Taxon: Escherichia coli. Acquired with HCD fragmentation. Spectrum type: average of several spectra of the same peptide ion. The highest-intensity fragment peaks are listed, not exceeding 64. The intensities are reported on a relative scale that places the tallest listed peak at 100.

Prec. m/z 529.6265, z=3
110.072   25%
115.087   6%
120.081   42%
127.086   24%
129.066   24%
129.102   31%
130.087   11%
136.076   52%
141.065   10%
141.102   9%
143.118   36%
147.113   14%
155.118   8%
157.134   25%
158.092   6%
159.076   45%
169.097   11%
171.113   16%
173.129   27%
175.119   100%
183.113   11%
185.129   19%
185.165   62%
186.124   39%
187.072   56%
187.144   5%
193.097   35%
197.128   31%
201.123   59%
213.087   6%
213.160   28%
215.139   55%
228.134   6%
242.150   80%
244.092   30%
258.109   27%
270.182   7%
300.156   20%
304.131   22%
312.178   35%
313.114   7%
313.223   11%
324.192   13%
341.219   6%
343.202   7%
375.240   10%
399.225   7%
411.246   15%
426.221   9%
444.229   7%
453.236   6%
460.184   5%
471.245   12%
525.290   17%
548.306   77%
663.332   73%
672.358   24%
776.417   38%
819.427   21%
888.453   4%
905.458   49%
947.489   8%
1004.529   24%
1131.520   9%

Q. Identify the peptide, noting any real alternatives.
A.
1. AGLVELVEIN(+0.98)HVHR	0.99

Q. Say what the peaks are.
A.
mz,ion
110.072,immonium H
129.066,b2
158.092,y1-NH3
175.119,y1
242.150,b3
270.182,internal GLV
312.178,y2
313.223,a4
341.219,b4
399.225,internal GLVE
411.246,y3
444.229,y7-H2O^2+
453.236,y7^2+
471.245,internal ELVE
548.306,y4
663.332,y5
776.417,y6
905.458,y7
1004.529,y8

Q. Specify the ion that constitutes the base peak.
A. m/z 175.119 = y1; the last residue (R), charge 1+.

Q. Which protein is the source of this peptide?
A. Spermidine N(1)-acetyltransferase (speG, P0A951), residues 69 to 82.

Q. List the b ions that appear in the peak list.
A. b2, b3 and b4.

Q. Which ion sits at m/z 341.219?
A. The peak at m/z 341.219 belongs to b4, i.e. the first 4 residues (AGLV), charge 1+.